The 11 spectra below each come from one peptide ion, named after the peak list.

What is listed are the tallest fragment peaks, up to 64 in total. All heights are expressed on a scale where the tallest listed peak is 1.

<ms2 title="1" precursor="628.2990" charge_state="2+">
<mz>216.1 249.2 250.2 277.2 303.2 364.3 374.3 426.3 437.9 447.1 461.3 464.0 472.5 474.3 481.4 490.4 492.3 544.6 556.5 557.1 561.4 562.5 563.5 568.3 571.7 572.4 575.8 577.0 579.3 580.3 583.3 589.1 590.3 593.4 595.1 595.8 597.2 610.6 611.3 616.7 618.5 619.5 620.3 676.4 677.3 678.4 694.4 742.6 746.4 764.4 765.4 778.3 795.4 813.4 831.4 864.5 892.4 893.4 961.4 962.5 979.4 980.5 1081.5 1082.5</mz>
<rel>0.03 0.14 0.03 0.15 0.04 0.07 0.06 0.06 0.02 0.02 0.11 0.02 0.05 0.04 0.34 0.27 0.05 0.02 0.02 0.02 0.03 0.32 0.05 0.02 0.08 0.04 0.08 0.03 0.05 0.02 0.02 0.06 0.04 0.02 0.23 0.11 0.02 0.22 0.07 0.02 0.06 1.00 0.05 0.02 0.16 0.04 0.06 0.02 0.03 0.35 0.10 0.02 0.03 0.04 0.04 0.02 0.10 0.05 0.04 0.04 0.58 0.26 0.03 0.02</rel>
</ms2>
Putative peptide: LYSQSDTSAQR (prob. 99%)
Molecular formula: C51H82N16O21
Share of listed intensity explained: 74%
Explained peaks:
249.2,a2
277.2,b2
303.2,y2
364.3,b3
374.3,y3
461.3,y4
474.3,b4-H2O
481.4,y9-H2O++
490.4,y9++
492.3,b4
561.4,b5-H2O
562.5,y5
563.5,y5 isotope
579.3,b5
580.3,b5 isotope
619.5,parent-H2O++
676.4,b6-H2O
677.3,y6
678.4,y6 isotope
694.4,b6
746.4,y7-H2O
764.4,y7
765.4,y7 isotope
795.4,b7
864.5,b8-H2O
892.4,y8
893.4,y8 isotope
961.4,y9-H2O
979.4,y9
980.5,y9 isotope
1081.5,b10
1082.5,b10 isotope

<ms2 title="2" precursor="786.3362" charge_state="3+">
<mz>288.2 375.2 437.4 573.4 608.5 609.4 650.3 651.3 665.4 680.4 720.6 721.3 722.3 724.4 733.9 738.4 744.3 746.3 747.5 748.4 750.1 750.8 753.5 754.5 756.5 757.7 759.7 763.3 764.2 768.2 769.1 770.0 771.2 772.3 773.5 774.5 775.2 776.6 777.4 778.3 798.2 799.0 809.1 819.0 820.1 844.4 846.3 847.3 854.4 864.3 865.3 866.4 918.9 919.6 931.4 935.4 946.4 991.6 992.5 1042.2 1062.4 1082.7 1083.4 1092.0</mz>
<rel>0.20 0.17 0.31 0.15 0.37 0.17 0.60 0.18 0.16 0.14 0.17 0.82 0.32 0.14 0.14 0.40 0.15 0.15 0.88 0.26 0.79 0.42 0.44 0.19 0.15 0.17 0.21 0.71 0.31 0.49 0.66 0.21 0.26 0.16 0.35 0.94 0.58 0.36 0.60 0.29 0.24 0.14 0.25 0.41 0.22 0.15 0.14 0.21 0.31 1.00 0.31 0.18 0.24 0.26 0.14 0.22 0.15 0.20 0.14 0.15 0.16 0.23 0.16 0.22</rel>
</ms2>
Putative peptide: C[Carbamidomethyl]PENYVTPTTGSDDVADC[Carbamidomethyl]TVR (prob. 90%)
Molecular formula: C95H149N27O39S2
Share of listed intensity explained: 37%
Explained peaks:
375.2,y3
573.4,b10-H2O++
650.3,y5
651.3,y5 isotope
721.3,y6
722.3,y6 isotope
746.3,b6-NH3
747.5,y14++
763.3,b6
764.2,b6 isotope
798.2,y15++
819.0,b15++
846.3,b7-H2O
847.3,y16++ or b7-NH3
854.4,b16++
864.3,b7
865.3,b7 isotope
935.4,y8
1062.4,b9
1092.0,b20++

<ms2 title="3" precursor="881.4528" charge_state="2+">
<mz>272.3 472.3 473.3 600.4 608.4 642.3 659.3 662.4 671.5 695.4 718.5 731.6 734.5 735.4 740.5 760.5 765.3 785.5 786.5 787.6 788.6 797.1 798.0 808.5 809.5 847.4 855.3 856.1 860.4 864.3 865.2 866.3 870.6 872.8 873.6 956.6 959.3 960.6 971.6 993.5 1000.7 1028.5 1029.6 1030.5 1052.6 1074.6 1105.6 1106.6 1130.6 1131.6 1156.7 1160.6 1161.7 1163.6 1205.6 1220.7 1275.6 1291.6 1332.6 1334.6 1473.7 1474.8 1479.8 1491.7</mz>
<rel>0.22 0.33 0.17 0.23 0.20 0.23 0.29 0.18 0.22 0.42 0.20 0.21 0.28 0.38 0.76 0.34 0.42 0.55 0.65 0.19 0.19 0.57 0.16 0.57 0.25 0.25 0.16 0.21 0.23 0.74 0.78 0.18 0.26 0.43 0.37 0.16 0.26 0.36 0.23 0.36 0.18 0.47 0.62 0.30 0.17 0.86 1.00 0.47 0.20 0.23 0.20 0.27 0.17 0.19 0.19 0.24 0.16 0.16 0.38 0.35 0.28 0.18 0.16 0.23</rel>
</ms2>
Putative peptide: VALFGDMGSVNAQSLPR (prob. 90%)
Molecular formula: C76H124N22O24S
Share of listed intensity explained: 19%
Explained peaks:
272.3,y2
472.3,y4
600.4,y5
671.5,y6
734.5,b7
785.5,y7
860.4,b9-H2O
872.8,parent-H2O++
959.3,b10-H2O
971.6,y9
1028.5,y10
1473.7,b15-NH3
1474.8,b15-NH3 isotope

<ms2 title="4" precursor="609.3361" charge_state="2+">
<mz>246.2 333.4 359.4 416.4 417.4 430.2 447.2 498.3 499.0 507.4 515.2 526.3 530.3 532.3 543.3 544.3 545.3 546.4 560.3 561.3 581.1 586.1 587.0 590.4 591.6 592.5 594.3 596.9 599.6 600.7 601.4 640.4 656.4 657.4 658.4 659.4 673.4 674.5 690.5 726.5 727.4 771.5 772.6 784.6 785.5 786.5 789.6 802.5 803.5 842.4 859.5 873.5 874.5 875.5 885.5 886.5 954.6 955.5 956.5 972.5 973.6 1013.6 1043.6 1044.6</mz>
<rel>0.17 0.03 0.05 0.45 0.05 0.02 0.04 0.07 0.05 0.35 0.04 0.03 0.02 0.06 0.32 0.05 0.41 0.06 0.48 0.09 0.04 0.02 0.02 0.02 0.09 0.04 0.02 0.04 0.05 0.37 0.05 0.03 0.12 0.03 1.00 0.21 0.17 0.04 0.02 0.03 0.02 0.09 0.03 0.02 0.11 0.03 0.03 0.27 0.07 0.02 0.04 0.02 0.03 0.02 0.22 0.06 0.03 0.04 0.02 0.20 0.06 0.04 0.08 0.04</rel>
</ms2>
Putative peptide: GFQNILEGLAR (prob. 99%)
Molecular formula: C54H88N16O16
Share of listed intensity explained: 88%
Explained peaks:
246.2,y2
359.4,y3
416.4,y4
417.4,y4 isotope
430.2,b4-NH3
447.2,b4
507.4,y9++
532.3,a5
543.3,b5-NH3
544.3,b5-NH3 isotope
545.3,y5
546.4,y5 isotope
560.3,b5
561.3,b5 isotope
600.7,parent-H2O++
640.4,y6-H2O
656.4,b6-NH3
657.4,b6-NH3 isotope
658.4,y6
659.4,y6 isotope
673.4,b6
674.5,b6 isotope
771.5,y7
772.6,y7 isotope
785.5,b7-NH3
786.5,b7-NH3 isotope
802.5,b7
803.5,b7 isotope
842.4,b8-NH3
859.5,b8
885.5,y8
886.5,y8 isotope
954.6,b9-H2O
955.5,b9-NH3
956.5,b9-NH3 isotope
972.5,b9
973.6,b9 isotope
1013.6,y9
1043.6,b10
1044.6,b10 isotope

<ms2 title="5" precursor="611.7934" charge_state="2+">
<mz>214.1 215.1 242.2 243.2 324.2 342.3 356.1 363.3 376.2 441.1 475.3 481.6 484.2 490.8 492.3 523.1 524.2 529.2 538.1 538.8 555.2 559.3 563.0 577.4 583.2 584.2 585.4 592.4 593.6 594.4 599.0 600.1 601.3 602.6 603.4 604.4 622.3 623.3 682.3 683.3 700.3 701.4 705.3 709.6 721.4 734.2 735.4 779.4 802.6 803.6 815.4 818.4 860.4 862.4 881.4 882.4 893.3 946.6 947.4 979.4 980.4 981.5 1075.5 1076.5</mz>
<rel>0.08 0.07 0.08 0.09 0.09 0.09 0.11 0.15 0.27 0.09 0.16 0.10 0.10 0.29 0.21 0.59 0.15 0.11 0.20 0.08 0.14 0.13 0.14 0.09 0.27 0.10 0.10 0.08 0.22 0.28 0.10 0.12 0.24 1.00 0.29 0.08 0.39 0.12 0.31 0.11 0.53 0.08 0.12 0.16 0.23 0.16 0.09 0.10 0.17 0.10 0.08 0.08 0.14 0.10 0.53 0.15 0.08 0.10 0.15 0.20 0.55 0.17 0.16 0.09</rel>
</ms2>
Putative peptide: EIVC[Carbamidomethyl]VVC[Carbamidomethyl]SKE (prob. 99%)
Molecular formula: C50H87N13O18S2
Share of listed intensity explained: 58%
Explained peaks:
243.2,b2
324.2,b3-H2O
342.3,b3
363.3,y3
441.1,y7++
484.2,b4-H2O
490.8,y8++
523.1,y4
524.2,y4 isotope
583.2,b5-H2O
584.2,b5-H2O isotope
601.3,b5
602.6,parent-H2O++
622.3,y5
623.3,y5 isotope
682.3,b6-H2O
683.3,b6-H2O isotope
700.3,b6
701.4,b6 isotope
721.4,y6
860.4,b7
881.4,y7
882.4,y7 isotope
947.4,b8
980.4,y8
981.5,y8 isotope
1075.5,b9

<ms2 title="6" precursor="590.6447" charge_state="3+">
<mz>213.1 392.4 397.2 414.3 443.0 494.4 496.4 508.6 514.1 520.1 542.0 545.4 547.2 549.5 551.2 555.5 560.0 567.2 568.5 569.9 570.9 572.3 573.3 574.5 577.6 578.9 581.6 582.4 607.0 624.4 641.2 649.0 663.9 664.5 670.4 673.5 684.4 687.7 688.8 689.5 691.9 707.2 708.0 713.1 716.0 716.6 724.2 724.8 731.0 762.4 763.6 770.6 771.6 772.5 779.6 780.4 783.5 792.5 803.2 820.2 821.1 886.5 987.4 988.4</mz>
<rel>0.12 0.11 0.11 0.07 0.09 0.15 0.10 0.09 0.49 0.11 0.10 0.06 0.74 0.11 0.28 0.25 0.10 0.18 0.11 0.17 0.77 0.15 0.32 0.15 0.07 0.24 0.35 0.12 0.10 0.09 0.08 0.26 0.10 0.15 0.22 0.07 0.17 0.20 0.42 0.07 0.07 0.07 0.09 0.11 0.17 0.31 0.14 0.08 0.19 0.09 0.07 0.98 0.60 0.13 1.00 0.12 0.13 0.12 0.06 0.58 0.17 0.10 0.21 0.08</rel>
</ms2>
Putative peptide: LVPNM[Oxidation]VLTDFQVSYK (prob. 99%)
Molecular formula: C81H128N18O24S
Share of listed intensity explained: 24%
Explained peaks:
213.1,b2
392.4,b7++
397.2,y3
443.0,b8++
494.4,y8++
496.4,y4
551.2,y9++
624.4,y5
670.4,b6
687.7,b12++
731.0,y12++ or b13++
779.6,y13++
783.5,b7
886.5,y7
987.4,y8
988.4,y8 isotope

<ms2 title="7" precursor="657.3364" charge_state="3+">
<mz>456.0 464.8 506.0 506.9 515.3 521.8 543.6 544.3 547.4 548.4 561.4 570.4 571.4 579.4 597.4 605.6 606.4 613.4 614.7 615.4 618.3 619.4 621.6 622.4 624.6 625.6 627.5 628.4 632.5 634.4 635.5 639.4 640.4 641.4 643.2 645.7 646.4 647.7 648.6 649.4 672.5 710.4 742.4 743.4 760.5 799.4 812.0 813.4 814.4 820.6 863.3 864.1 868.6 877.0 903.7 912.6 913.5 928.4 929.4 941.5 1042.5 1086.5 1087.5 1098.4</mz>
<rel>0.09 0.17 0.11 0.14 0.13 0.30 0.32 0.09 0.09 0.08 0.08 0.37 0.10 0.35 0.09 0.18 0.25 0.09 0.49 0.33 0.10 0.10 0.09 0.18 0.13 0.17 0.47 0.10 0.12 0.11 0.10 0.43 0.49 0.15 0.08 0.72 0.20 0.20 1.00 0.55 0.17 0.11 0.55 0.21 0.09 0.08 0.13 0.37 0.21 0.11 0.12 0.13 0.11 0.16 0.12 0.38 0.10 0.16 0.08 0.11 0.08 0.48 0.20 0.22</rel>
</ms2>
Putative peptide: QRLESNAETQADPAQLAK (prob. 99%)
Molecular formula: C81H136N26O31
Share of listed intensity explained: 30%
Explained peaks:
464.8,b8++
515.3,b9++
521.8,y10++
579.4,b10++
627.5,y6
628.4,y6 isotope
672.5,b12++
742.4,y7
743.4,y7 isotope
799.4,b7
813.4,y8
814.4,y8 isotope
820.6,b15++
877.0,b16++
912.6,b17++
928.4,b8
929.4,b8 isotope
941.5,y9
1042.5,y10

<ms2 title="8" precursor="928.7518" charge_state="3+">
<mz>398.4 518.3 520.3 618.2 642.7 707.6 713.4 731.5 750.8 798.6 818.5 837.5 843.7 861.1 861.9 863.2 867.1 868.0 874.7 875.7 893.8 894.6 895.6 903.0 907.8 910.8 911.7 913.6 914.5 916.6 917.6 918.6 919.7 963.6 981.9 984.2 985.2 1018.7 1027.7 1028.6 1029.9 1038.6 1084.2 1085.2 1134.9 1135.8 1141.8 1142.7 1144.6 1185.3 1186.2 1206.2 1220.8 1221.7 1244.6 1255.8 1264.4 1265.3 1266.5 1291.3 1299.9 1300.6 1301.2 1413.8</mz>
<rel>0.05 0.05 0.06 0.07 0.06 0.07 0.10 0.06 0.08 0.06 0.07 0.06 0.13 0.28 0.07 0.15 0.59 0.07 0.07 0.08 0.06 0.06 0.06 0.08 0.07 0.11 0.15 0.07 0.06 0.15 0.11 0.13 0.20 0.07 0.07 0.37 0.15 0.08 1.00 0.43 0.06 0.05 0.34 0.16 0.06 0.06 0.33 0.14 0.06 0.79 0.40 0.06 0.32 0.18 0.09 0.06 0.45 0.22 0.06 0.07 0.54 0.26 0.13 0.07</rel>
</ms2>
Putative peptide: SVASASDISLEEDDLESTMKADDEAR (prob. 90%)
Molecular formula: C111H182N30O51S
Share of listed intensity explained: 55%
Explained peaks:
618.2,b7
713.4,b8-H2O
731.5,b8
798.6,y14++
818.5,b9
861.1,y24-H2O+++ or y24-NH3+++
863.2,y15++
867.1,y24+++
913.6,b10-H2O
916.6,b18-H2O++
918.6,y16-H2O++ or y8-NH3
984.2,y17++
1027.7,y18++
1084.2,y19++
1141.8,y20++
1185.3,y21++
1220.8,y22++
1264.4,y23++
1299.9,y24++

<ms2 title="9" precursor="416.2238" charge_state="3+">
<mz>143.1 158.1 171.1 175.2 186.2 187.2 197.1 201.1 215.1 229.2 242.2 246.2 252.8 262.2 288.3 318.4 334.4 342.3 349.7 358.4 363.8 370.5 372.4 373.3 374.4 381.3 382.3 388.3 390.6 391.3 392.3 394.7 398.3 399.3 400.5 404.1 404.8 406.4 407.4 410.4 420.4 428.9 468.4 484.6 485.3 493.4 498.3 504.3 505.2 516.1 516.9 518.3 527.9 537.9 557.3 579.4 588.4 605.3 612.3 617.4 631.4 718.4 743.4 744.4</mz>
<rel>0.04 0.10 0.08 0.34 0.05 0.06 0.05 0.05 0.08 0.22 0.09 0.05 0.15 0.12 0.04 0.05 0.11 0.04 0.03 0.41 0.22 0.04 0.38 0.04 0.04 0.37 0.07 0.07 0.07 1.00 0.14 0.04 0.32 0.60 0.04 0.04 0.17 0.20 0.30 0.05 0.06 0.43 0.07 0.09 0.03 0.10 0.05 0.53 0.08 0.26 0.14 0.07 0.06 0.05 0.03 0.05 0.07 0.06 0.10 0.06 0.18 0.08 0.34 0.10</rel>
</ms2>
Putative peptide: IRVENMLESR (prob. 99%)
Molecular formula: C51H91N17O17S
Share of listed intensity explained: 43%
Explained peaks:
158.1,y1-NH3
175.2,y1
242.2,a2
252.8,y4++
262.2,y2
372.4,b6++
391.3,y3
392.3,y3 isotope
428.9,b7++
493.4,b8++
498.3,b4
504.3,y4
505.2,y4 isotope
612.3,b5
617.4,y5-H2O
743.4,b6
744.4,b6 isotope

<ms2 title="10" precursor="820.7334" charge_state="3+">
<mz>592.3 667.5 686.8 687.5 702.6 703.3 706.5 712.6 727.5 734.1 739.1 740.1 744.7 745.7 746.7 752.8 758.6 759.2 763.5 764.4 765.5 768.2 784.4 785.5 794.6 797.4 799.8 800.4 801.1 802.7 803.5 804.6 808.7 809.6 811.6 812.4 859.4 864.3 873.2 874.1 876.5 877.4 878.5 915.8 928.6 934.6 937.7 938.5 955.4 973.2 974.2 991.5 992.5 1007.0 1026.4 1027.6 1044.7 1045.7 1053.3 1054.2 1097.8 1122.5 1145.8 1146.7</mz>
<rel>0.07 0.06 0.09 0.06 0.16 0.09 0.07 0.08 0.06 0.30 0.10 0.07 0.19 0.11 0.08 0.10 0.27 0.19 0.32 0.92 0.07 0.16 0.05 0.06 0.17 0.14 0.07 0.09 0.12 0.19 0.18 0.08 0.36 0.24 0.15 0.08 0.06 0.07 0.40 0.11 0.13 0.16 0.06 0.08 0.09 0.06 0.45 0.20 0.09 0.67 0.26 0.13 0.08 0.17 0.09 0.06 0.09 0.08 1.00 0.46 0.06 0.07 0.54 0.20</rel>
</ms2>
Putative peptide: AVGQC[Carbamidomethyl]AEEQDNMVIIDKLDGVR (prob. 90%)
Molecular formula: C101H170N30O37S2
Share of listed intensity explained: 44%
Explained peaks:
667.5,b12++
686.8,y12++
687.5,y6
702.6,y18+++
744.7,y13++
764.4,y20+++ or b14-H2O++
784.4,y7-H2O
808.7,y14++
873.2,y15++
937.7,y16++
955.4,b9-H2O
973.2,y17++ or b9
1053.3,y18++
1145.8,y20++

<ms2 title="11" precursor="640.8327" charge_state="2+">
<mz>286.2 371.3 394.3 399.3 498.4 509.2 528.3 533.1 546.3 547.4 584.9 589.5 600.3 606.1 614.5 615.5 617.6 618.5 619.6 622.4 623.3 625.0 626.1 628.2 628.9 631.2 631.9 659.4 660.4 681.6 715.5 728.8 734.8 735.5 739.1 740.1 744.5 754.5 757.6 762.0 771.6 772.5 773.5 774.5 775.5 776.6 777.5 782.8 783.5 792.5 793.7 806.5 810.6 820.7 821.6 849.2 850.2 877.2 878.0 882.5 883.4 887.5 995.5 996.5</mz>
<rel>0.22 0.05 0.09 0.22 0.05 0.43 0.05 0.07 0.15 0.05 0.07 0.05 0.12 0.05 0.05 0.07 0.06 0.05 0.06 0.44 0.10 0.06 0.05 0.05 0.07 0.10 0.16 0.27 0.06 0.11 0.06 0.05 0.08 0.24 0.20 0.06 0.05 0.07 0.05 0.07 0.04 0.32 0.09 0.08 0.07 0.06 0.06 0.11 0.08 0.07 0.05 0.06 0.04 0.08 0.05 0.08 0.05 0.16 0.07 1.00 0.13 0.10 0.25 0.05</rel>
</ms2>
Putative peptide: DGLIFLIDC[Carbamidomethyl]SK (prob. 99%)
Molecular formula: C57H93N13O18S
Share of listed intensity explained: 62%
Explained peaks:
286.2,b3
371.3,a4
394.3,y3
399.3,b4
498.4,y8++
509.2,y4
528.3,b5-H2O
546.3,b5
547.4,b5 isotope
622.4,y5
623.3,y5 isotope
631.9,parent-H2O++
659.4,b6
660.4,b6 isotope
735.5,y6
744.5,a7
754.5,b7-H2O
772.5,b7
773.5,b7 isotope
882.5,y7
883.4,y7 isotope
887.5,b8
995.5,y8
996.5,y8 isotope

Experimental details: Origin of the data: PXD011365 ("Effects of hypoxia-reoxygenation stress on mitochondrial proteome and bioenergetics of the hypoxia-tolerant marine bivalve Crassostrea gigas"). The sample was taken from Magallana gigas. The protease used was trypsin. MS2 resolution: low (0.5 m/z tolerance).